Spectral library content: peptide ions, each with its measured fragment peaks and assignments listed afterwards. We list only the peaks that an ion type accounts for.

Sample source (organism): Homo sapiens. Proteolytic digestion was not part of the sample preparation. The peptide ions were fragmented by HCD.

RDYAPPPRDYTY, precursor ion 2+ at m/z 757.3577
{112.087, 14} imm R-NH3
{136.076, 45} imm Y
{182.081, 7} y1
{255.109, 32} b2-NH3
{272.136, 43} b2
{283.130, 15} y2
{407.207, 13} a3
{418.172, 12} b3-NH3
{435.202, 15} b3
{478.243, 40} a4
{489.210, 25} b4-NH3
{504.746, 13} y8++
{506.235, 100} b4
{526.254, 13} b9-NH3++
{534.765, 25} b9++
{586.262, 7} b5-NH3
{603.286, 25} b5
{666.826, 13} b11++
{748.848, 50} p-NH3++
{894.414, 14} y7-NH3
{911.435, 23} y7
{1008.476, 55} y8
{1051.495, 30} b9-NH3
{1079.518, 29} y9
{1242.588, 34} y10
Match probability: 99%

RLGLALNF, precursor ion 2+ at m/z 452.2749
{120.081, 47} imm F
{166.087, 32} y1
{263.103, 10} y2-NH3
{280.130, 9} y2
{327.214, 8} b3
{412.302, 18} a4
{440.297, 35} b4
{483.340, 57} a5
{494.315, 8} b5-NH3
{511.335, 100} b5
{596.424, 60} a6
{624.421, 29} b6
{738.471, 13} b7
Match probability: 98%

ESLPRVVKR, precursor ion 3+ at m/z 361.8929
{102.055, 14} a1
{175.119, 18} y1
{252.175, 6} y6+++
{254.162, 11} PR internal
{303.216, 10} y2
{329.232, 10} y5++
{353.231, 6} PRV internal
{369.242, 31} y6-NH3++
{377.756, 100} y6++
{402.284, 7} y3
{425.785, 4} y7-NH3++
{434.299, 24} y7++
{477.815, 30} y8++
{501.351, 10} y4
Match probability: 99%

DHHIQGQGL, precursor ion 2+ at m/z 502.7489
{101.071, 20} imm Q
{110.071, 33} imm H
{132.102, 28} y1
{186.088, 13} QG internal
{189.124, 25} y2
{225.097, 9} a2
{253.093, 35} b2
{275.127, 6} HH internal
{316.153, 13} b5++
{344.660, 10} b6++
{372.143, 27} b3-H2O
{379.207, 7} HIQ internal
{390.152, 100} b3
{631.300, 8} b5
{688.325, 9} b6
Match probability: 98%

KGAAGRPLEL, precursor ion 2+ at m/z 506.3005
{101.107, 5} a1
{102.055, 2} imm E
{129.065, 2} GA internal
{132.101, 2} y1
{168.113, 2} b2-H2O
{169.097, 6} b2-NH3
{183.149, 2} PL-CO internal
{186.124, 3} b2
{200.103, 1} GAA internal
{211.143, 3} PL internal
{229.165, 1} a3
{239.149, 2} b3-H2O
{240.134, 3} b3-NH3
{243.133, 5} y2-H2O
{257.160, 3} b3
{285.165, 1} AGR internal
{311.174, 2} b4-NH3
{340.187, 4} PLE internal
{356.207, 3} AAGR internal
{374.230, 2} y3
{440.752, 2} b9++
{453.271, 1} y4-H2O
{471.282, 8} y4
{497.789, 4} p-NH3++
{524.297, 4} b6-NH3
{610.351, 2} y5-NH3
{684.404, 9} y6
{755.441, 13} y7
{826.478, 21} y8
{866.481, 3} y9-NH3
{880.497, 2} b9
{883.500, 100} y9
Match probability: 99%